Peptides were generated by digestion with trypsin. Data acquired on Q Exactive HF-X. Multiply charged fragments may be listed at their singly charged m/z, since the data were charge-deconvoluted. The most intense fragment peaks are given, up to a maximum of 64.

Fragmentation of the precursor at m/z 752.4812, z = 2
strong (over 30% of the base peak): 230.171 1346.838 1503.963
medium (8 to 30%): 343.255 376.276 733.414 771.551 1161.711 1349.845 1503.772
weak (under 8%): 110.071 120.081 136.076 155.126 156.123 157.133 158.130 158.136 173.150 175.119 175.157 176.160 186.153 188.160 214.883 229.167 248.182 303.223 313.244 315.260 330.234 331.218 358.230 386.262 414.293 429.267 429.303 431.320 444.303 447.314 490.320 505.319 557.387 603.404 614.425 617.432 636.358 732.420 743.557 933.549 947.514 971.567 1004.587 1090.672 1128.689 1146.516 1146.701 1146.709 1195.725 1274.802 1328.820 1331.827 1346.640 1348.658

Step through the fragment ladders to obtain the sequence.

The precursor ion (m/z 752.4812, charge 2+) has a neutral mass of 1502.948 Da.

The y ladder begins at 19.018 (water plus a proton) and is read from the C-terminus:
y1 376.276: +357.258 = K(+229.16)
y2 505.319: +129.043 = E
y3 636.358: +131.039 = M
y4 733.414: +97.056 = P
y5 1090.672: +357.258 = K(+229.16)
y6 1161.711: +71.039 = A
Remainder from the last y ion to MH+: 342.24 = L/I with the terminal +229.16

The b ions, taken from the N-terminus, build up from a proton (1.007):
b1 343.255: +342.248 = L/I with the terminal +229.16
b2 414.293: +71.038 = A
b3 771.551: +357.258 = K(+229.16)
b ion 1128.689: +357.138 = an unassigned stretch
From the final b ion to the full peptide (MH+, water subtracted): 357.26 = K(+229.16)

The peptide in the match is (tmt)-LAK(tmt)PMEK(tmt), at 1502.946 Da by calculation. Note that the steps do not separate L from I.

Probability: 0.99
Marked peaks: 230.171: tag ion, 315.260: a1, 343.255: b1, 376.276: y1, 414.293: b2, 505.319: y2, 636.358: y3, 733.414: y4, 743.557: a3, 771.551: b3, 1090.672: y5, 1128.689: b6, 1161.711: y6, 1503.963: precursor